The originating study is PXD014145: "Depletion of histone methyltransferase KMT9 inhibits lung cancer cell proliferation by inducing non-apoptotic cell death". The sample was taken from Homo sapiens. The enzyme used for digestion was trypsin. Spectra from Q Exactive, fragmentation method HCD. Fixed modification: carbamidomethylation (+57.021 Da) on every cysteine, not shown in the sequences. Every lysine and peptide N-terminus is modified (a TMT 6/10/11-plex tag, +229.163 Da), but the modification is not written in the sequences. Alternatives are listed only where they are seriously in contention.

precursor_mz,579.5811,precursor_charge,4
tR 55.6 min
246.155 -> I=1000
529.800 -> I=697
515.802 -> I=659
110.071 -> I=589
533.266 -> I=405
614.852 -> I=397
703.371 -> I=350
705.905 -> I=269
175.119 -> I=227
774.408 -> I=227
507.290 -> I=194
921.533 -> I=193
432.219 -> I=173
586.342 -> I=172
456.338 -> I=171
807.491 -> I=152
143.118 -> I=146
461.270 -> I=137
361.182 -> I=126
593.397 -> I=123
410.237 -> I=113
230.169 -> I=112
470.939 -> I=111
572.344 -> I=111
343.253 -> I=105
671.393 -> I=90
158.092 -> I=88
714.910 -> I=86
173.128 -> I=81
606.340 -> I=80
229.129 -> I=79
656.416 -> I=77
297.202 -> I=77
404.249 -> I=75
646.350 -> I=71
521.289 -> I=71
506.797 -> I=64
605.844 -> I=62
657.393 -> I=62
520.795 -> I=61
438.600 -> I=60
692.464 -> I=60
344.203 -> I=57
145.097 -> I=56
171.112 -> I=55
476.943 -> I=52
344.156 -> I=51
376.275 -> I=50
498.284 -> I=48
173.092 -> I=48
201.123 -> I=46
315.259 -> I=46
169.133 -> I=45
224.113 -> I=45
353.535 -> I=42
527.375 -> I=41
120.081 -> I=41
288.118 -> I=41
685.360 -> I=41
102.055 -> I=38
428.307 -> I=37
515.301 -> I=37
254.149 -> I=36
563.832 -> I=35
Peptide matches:
1) ILHVDNHIGISIAGLTADAR 0.99
Mods: only the fixed ones; Monoisotopic mass: 2314.2960 Da; Explained intensity: 80%; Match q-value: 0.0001; Protein match: Proteasome subunit alpha type-1 (PSMA1, P25786); Organism: Homo sapiens; Measured neutral mass: 2314.295 Da; Stretches of unproven order: none
Assignments:
246.155 -> I=1000 y2
529.800 -> I=697 b7 2+
515.802 -> I=659 ?
110.071 -> I=589 immonium H
533.266 -> I=405 y5
614.852 -> I=397 b9 2+
703.371 -> I=350 y7
705.905 -> I=269 b11-H2O 2+
175.119 -> I=227 y1
774.408 -> I=227 y8
507.290 -> I=194 ?
921.533 -> I=193 b6
432.219 -> I=173 y4
586.342 -> I=172 b8 2+
456.338 -> I=171 b2
807.491 -> I=152 b5
143.118 -> I=146 int(IG-CO)
461.270 -> I=137 b6 2+
361.182 -> I=126 y3
593.397 -> I=123 b3
410.237 -> I=113 b9 3+
230.169 -> I=112 whole tag
470.939 -> I=111 ?
572.344 -> I=111 ?
343.253 -> I=105 b1
671.393 -> I=90 b10 2+
158.092 -> I=88 y1-NH3
714.910 -> I=86 b11 2+
173.128 -> I=81 int(IS-CO)
606.340 -> I=80 b9-NH3 2+
229.129 -> I=79 y2-NH3
656.416 -> I=77 ?
297.202 -> I=77 b3 2+
404.249 -> I=75 b5 2+
646.350 -> I=71 y6
521.289 -> I=71 b7-NH3 2+
506.797 -> I=64 ?
605.844 -> I=62 b9-H2O 2+
657.393 -> I=62 ?
520.795 -> I=61 b7-H2O 2+
438.600 -> I=60 ?
692.464 -> I=60 b4
344.203 -> I=57 ?
145.097 -> I=56 int(TA-CO)
171.112 -> I=55 int(IG)
476.943 -> I=52 b11 3+
344.156 -> I=51 y3-NH3
376.275 -> I=50 ?
498.284 -> I=48 ?
173.092 -> I=48 int(TA)
201.123 -> I=46 int(IS)
315.259 -> I=46 a1
169.133 -> I=45 ?
224.113 -> I=45 ?
353.535 -> I=42 b7 3+
527.375 -> I=41 ?
120.081 -> I=41 ?
288.118 -> I=41 int(TAD)
685.360 -> I=41 y7-H2O
102.055 -> I=38 ?
428.307 -> I=37 ?
515.301 -> I=37 ?
254.149 -> I=36 ?
563.832 -> I=35 ?